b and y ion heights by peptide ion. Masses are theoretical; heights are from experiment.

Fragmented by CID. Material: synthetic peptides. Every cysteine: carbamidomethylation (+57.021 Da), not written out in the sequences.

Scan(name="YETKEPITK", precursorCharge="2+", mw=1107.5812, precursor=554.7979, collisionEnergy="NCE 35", mass=np.array([248.160,293.113,294.174,326.153,358.221,361.245,374.679,394.161,408.745,431.221,458.297,473.266,481.745,522.256,587.340,651.298,715.435,748.351,816.483,861.435,945.525,962.483]), h=np.array([12,32,4,1,2,1,1,8,67,1,41,7,1,5,24,21,20,1,100,16,5,11]), label=["y2","b2","y5^2+","b5^2+","y6^2+","y3","b6^2+","b3","y7^2+","b7^2+","y4","y8^2+","b8^2+","b4","y5","b5","y6","b6","y7","b7","y8","b8"])

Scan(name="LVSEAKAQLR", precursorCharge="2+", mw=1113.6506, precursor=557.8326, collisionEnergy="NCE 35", mass=np.array([175.119,213.160,288.203,300.192,308.200,343.719,350.205,408.240,414.235,416.262,429.234,451.756,487.299,500.271,501.291,615.394,628.366,686.431,699.404,815.473,827.462,902.505,940.546,1001.574]), h=np.array([2,7,7,3,1,12,1,2,1,8,3,100,32,5,14,22,2,24,3,8,2,44,3,1]), label=["y1","b2","y2","b3","y5^2+","y6^2+","b7^2+","y7^2+","b8^2+","y3","b4","y8^2+","y4","b5","y9^2+","y5","b6","y6","b7","y7","b8","y8","b9","y9"])

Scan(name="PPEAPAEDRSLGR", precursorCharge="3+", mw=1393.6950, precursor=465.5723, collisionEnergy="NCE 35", mass=np.array([173.116,175.119,195.113,216.632,232.140,294.682,324.155,345.224,352.196,395.193,416.717,432.257,452.236,482.230,492.245,500.762,525.746,536.281,563.282,582.288,588.358,600.802,610.799,649.328,692.325,703.385,807.352,832.427,903.464,1000.517,1071.554]), h=np.array([1,1,2,1,1,11,2,1,50,3,1,3,1,1,1,13,1,29,1,1,2,26,2,100,14,1,3,1,1,1,1]), label=["y3^2+","y1","b2","y4^2+","y2","y5^2+","b3","y3","y6^2+","b4","y7^2+","y4","y8^2+","b9^2+","b5","y9^2+","b10^2+","y10^2+","b6","b11^2+","y5","y11^2+","b12^2+","y12^2+","b7","y6","b8","y7","y8","y9","y10"])

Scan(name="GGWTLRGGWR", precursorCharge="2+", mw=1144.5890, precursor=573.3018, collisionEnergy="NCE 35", mass=np.array([175.119,301.130,316.175,336.185,361.198,372.717,393.206,402.177,418.220,423.241,475.241,486.246,515.261,516.280,544.791,631.342,671.362,728.384,744.426,785.405,845.474,971.485,1031.553]), h=np.array([26,16,4,1,16,14,3,20,16,15,100,8,19,24,29,7,53,29,5,38,5,77,1]), label=["y1","b3","y5^2+","b6^2+","y2","y6^2+","b8^2+","b4","y3","y7^2+","y4","b9^2+","b5","y8^2+","y9^2+","y5","b6","b7","y6","b8","y7","b9","y8"])

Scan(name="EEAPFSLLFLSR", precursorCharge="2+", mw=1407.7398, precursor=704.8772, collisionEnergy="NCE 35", mass=np.array([259.092,262.151,330.130,375.235,418.255,427.182,522.303,540.316,574.251,575.835,635.388,640.356,661.283,748.472,774.367,835.504,887.451,982.572,1034.519,1079.625,1147.603,1150.662,1234.635,1279.704]), h=np.array([5,25,11,35,1,2,93,100,7,45,70,2,6,22,9,34,14,7,8,90,12,21,6,1]), label=["b2","y2","b3","y3","y7^2+","b4","y4","y9^2+","b5","y10^2+","y5","y11^2+","b6","y6","b7","y7","b8","y8","b9","y9","b10","y10","b11","y11"])

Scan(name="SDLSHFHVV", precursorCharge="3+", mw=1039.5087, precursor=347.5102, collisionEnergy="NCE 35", mass=np.array([118.086,203.066,217.155,251.145,270.624,316.150,319.674,344.158,354.214,363.190,403.182,412.688,419.732,462.222,477.246,501.282,540.241,638.341,725.373,824.369]), h=np.array([2,24,2,1,1,1,6,1,1,11,1,6,100,14,25,2,1,1,1,1]), label=["y1","b2","y2","y4^2+","b5^2+","b3","y5^2+","b6^2+","y3","y6^2+","b4","b7^2+","y7^2+","b8^2+","y8^2+","y4","b5","y5","y6","b7"])

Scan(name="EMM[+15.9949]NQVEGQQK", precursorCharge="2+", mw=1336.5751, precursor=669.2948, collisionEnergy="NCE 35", mass=np.array([261.090,275.171,403.230,408.126,460.251,465.736,522.169,539.253,589.294,604.774,650.227,688.362,749.296,816.421,878.338,930.464,935.360,1063.418,1077.499,1191.477,1208.540]), h=np.array([1,10,4,2,98,1,4,29,100,4,8,58,11,12,13,26,2,6,4,6,1]), label=["b2","y2","y3","b3","y4","y8^2+","b4","y9^2+","y5","y10^2+","b5","y6","b6","y7","b7","y8","b8","b9","y9","b10","y10"])

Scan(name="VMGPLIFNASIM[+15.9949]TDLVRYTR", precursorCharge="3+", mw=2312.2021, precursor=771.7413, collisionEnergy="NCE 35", mass=np.array([231.116,276.167,288.138,298.169,385.190,404.245,439.230,498.274,512.283,585.800,595.331,611.359,642.342,685.858,694.399,721.377,758.427,778.398,807.484,851.933,872.470,908.475,922.510,943.507,1013.543,1023.558,1030.539,1070.052,1143.623,1283.678,1290.658,1370.710,1506.733]), h=np.array([2,1,2,1,1,1,1,3,5,2,1,13,5,12,3,11,5,8,3,100,1,34,1,1,19,1,1,2,1,1,1,1,1]), label=["b2","y2","b3","y4^2+","b4","y6^2+","y3","b5","y8^2+","y9^2+","y4","b6","y10^2+","y11^2+","y5","y12^2+","b7","y13^2+","y6","y14^2+","b8","y15^2+","y7","b9","y17^2+","y8","b10","b19^2+","b11","y10","b12","y11","b14"])

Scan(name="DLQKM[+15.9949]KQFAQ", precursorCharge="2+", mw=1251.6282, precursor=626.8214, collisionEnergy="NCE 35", mass=np.array([218.114,229.118,311.171,357.177,365.182,380.705,444.734,448.737,485.272,493.241,512.766,518.268,553.787,569.308,621.336,632.307,760.402,768.371,888.461,896.466,1024.524,1035.529,1106.566,1137.609]), h=np.array([7,12,1,12,9,1,4,11,21,10,18,14,88,100,6,4,14,33,19,28,3,16,31,1]), label=["y2","b2","y5^2+","b3","y3","b6^2+","b7^2+","y7^2+","b4","y4","y8^2+","b8^2+","b9^2+","y9^2+","y5","b5","b6","y6","b7","y7","y8","b8","b9","y9"])